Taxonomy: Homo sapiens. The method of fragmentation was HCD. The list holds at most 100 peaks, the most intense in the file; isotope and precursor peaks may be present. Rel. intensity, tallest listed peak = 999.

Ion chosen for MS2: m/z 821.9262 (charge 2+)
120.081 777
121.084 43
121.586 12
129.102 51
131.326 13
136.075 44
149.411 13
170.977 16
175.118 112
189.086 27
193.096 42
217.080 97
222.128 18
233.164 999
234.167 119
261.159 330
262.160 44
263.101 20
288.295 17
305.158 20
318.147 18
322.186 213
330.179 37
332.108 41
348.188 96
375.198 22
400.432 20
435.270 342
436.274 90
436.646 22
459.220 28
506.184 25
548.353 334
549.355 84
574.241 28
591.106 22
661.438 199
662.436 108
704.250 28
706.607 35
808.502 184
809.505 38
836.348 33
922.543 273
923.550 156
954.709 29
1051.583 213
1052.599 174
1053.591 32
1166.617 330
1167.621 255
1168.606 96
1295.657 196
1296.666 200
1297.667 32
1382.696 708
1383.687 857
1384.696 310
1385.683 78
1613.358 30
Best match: FLSEDENFLLLFR
Conf.: 99%
Modifications: none
Precursor mass error: -1.5 ppm
Explained intensity: 90%
Backbone bonds with an ion: 11 of 12
From protein: Secretagogin (SCGN, O76038)
Position in protein: 87-99
Order not fixed by the main ion series: F1-L2
What each peak is:
233.164: a2
1383.687: y11 M+1
120.081: Imm-F
1382.696: y11
435.270: y3
548.353: y4
261.159: b2
1166.617: y9
1384.696: y11 M+2
922.543: y7
1167.621: y9 M+1
1051.583: y8
322.186: y2
1296.666: y10 M+1
661.438: y5
1295.657: y10
808.502: y6
923.550: y7 M+1
234.167: a2 M+1
175.118: y1
662.436: y5 M+1
217.080: SE internal
348.188: b3
436.274: y3 M+1
549.355: y4 M+1
262.160: b2 M+1
121.084: Imm-F M+1
332.108: SED internal
809.505: y6 M+1
330.179: b3-H2O
1297.667: y10 M+2
459.220: b4-H2O
574.241: b5-H2O
189.086: SE-CO internal
506.184: DENF internal
375.198: NFL internal
305.158: y2-NH3